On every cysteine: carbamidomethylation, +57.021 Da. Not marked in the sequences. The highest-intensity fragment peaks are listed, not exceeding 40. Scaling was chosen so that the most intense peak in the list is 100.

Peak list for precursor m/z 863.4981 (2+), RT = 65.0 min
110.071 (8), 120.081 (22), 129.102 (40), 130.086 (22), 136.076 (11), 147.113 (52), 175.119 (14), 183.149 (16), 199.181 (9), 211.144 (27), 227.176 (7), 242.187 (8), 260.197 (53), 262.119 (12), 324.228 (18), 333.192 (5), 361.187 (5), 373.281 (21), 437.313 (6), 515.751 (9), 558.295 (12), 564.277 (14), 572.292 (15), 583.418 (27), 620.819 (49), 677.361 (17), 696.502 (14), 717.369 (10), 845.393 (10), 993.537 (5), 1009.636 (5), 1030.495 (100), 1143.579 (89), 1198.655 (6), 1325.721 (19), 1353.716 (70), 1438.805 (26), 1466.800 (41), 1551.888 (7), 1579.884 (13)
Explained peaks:
- 1030.495: b10+
- 1143.579: b11+
- 1353.716: b13+
- 260.197: y2+
- 147.113: y1+
- 620.819: b12++
- 1466.800: b14+
- 129.102: y1-H2O+
- 211.144: internal IP
- 583.418: y5+
- 1438.805: a14+
- 130.086: y1-NH3+
- 120.081: imm F
- 373.281: y3+
- 1325.721: a13+
- 324.228: internal IPL
- 677.361: b13++
- 183.149: internal IP-CO
- 572.292: b11++
- 696.502: y6+
- 1579.884: b15+
- 262.119: b3+
- 717.369: b7+
- 199.181: internal LI-CO
- 515.751: b10++
- 242.187: y2-H2O+
- 1551.888: a15+
- 227.176: internal LI
- 437.313: internal IPLI
- 333.192: a4+
- 361.187: b4+
- 1009.636: y9+
Assignment: GGFVAERPTDIPLILK (99%)
Modified residues: none; Calculated monoisotopic mass: 1724.9825 Da; Precursor error: -0.5 ppm; Share of listed intensity explained: 91%; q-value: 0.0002; Precursor neutral mass: 1724.982 Da; Specificity: one end was not made by the enzyme; Stretches of unproven order: G1-F3, A5-R7, P8-D10

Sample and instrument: For digestion, trypsin was used. MS2 spectra: HCD, acquired on Orbitrap Exploris 480.